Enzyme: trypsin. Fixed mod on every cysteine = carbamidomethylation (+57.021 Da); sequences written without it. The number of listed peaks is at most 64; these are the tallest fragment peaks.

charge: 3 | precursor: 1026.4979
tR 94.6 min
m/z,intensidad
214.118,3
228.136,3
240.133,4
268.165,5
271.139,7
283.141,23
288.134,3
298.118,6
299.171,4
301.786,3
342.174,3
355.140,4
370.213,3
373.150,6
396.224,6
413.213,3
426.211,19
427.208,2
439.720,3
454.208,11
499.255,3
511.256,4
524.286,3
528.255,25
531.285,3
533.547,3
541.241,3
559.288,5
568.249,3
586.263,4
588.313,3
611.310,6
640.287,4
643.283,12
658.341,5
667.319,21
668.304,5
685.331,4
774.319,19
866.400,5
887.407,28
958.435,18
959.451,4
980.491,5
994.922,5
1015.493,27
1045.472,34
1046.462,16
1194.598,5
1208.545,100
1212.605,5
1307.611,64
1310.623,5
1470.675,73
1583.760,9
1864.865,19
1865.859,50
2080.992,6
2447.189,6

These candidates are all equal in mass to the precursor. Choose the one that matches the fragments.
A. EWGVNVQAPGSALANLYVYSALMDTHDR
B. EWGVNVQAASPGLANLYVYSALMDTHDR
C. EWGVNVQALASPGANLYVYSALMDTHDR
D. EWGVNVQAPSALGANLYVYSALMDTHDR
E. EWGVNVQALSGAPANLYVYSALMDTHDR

The answer is E, EWGVNVQALSGAPANLYVYSALMDTHDR. How many b and y ions does each candidate match? 14 for A, 14 for B, 15 for C, 14 for D and 17 for E.

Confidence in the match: high
Peak assignments: y10 (1208.545), y12 (1470.675), y11 (1307.611), y16 (1865.859), y9 (1045.472), y7 (887.407), y4 (528.255), int(PAN) (283.141), b6-H2O (667.319), y6 (774.319), y8 (958.435), y5 (643.283), b4-H2O (454.208), y13 (1583.760), int(GVN) (271.139), b2-H2O (298.118), int(PANL) (396.224), b3 (373.150), y19 (2080.992), int(PANLY) (559.288), b6-NH3 (668.304), b12 (1212.605), b9-NH3 (980.491), b12-H2O (1194.598), b6 (685.331), int(APA) (240.133), b3-H2O (355.140), b5 (586.263), int(VQA) (299.171), b5-H2O (568.249), int(VQ) (228.136), int(NVQA) (413.213), int(VN) (214.118), a2 (288.134), y3 (427.208)